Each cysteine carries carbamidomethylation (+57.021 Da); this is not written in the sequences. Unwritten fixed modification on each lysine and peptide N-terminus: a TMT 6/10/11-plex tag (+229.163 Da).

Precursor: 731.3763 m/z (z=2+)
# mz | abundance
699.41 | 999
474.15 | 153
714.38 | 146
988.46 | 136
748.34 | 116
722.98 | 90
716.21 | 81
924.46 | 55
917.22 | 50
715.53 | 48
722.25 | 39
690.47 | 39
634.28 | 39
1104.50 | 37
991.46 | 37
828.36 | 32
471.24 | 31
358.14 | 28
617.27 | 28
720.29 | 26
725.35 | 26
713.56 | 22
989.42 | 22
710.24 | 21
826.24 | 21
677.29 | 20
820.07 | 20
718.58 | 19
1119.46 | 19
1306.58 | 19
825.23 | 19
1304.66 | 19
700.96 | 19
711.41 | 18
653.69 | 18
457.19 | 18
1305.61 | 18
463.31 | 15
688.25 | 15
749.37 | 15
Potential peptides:
1) LM(+15.99)FHVDNGAGR [90%]
PTMs: oxidation on M2; Theoretical neutral mass: 1460.7397 Da; Precursor mass error: -1.1 ppm; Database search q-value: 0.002; From protein: Laminin subunit alpha-2 (LAMA2, P24043); Observed mass: 1460.738 Da
What each peak is: 474.15 (y5), 988.46 (b6), 989.42 (b6 iso1)

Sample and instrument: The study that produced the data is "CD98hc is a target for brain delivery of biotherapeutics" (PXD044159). Taxon: Homo sapiens. Digestion of the proteins employed trypsin. Setup: Orbitrap Fusion, CID. The fragment scans are low resolution (about ±0.5 m/z).